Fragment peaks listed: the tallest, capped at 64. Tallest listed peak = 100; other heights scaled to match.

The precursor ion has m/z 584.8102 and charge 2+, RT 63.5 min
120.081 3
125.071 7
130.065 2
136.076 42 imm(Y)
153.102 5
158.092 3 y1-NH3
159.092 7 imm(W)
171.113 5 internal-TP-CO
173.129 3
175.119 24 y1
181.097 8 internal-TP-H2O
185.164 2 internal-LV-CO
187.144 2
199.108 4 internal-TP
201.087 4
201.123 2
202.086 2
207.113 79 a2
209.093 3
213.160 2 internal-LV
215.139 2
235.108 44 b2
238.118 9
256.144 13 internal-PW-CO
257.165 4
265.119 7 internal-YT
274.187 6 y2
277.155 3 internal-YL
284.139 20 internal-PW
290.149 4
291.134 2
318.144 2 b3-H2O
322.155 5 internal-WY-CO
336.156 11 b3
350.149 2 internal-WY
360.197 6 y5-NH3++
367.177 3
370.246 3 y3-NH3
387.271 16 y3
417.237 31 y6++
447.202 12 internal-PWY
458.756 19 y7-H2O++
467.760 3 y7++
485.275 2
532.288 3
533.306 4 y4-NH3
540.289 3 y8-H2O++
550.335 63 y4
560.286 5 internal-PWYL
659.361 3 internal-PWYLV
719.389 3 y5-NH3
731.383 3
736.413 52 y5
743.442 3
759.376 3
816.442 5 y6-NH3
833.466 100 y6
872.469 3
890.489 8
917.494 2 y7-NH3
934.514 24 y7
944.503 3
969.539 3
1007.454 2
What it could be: {"AYTPWYLVR": "99%"}
Share of listed intensity explained: 88% | Bond coverage: 7 of 8 | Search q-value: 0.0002 | Taxon: Mycobacterium tuberculosis | Precursor neutral mass: 1167.606 Da

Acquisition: Biological source: Mycobacterium tuberculosis TBR27. Sample details: material: inner membrane domain fraction; medium: Middlebrook 7H9 with OADC. For digestion, trypsin was used. Run on Q Exactive.